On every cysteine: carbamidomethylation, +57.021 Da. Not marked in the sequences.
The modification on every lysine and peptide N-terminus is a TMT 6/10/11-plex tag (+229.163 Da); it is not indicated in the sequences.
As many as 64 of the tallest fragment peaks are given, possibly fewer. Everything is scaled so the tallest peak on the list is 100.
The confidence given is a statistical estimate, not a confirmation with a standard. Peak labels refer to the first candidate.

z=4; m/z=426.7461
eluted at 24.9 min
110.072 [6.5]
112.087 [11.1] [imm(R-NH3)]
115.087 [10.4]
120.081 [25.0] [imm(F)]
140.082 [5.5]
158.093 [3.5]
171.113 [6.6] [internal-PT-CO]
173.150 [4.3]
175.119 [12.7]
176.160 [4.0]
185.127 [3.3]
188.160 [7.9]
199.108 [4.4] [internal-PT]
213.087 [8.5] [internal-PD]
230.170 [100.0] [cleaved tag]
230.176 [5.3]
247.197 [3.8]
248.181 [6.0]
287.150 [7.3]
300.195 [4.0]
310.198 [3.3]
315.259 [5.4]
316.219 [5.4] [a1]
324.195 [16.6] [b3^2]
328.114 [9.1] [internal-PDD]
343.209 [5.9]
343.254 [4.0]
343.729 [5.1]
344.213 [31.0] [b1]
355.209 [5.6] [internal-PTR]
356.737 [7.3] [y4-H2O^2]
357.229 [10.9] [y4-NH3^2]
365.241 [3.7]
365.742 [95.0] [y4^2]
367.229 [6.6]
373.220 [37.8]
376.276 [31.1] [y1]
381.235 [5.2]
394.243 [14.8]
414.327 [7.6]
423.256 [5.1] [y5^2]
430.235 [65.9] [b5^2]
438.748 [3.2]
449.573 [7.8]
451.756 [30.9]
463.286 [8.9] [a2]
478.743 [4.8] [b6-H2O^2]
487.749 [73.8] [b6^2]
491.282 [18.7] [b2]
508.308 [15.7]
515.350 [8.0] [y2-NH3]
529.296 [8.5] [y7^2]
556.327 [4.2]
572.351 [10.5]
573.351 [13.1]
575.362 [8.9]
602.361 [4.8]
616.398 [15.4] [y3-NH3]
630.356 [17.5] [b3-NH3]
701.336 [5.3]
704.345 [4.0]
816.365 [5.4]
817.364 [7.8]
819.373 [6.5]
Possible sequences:
#1 NFRPDDPTRK (confidence 0.99)
Elemental formula: C69[13C]8H124N20[15N]2O21
Error: +1.9 ppm
Bond coverage: 6 of 9
Protein match: Dynamin-2 (DNM2, P50570)
Residues: 316-325
Measured neutral mass: 1702.955 Da

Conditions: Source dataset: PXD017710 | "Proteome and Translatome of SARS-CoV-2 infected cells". The biological material was derived from Homo sapiens. Experimental condition: run type: fraction series; material: cells; fraction: 5. The protein sample was treated with trypsin for digestion. Instrument used: Q Exactive HF. Fragmentation used: HCD.